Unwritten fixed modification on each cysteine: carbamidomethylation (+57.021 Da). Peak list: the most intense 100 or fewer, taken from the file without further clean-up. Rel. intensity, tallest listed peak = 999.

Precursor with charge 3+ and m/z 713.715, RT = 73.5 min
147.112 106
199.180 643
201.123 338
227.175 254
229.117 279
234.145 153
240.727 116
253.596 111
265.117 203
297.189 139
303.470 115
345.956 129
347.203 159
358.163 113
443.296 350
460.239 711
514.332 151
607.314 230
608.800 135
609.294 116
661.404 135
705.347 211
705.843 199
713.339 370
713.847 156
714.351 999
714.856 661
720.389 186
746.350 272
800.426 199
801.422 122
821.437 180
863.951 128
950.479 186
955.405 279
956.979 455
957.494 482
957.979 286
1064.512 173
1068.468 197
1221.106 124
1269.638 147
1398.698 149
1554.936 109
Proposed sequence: IIADSIEKSDYATAFAPAKK
Probability correct: 90%
Formula: C97H155N23O31 | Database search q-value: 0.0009 | Protein match: DUF4352 domain-containing protein (BATR1942_17390, A0ABM5M2H8) | Position in protein: 172-191 | Measured neutral mass: 2138.123 Da
Assigned peaks: 199.180 [a2], 956.979 [y18++], 443.296 [y4], 227.175 [b2], 514.332 [y5], 1269.638 [y12], 297.189 [PAK internal], 661.404 [y6], 863.951 [y16++], 147.112 [y1]

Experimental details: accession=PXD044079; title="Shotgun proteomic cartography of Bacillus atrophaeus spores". Organism(s): Bacillus atrophaeus ATCC 9372. The proteins had been digested by trypsin. Spectra from Q Exactive HF.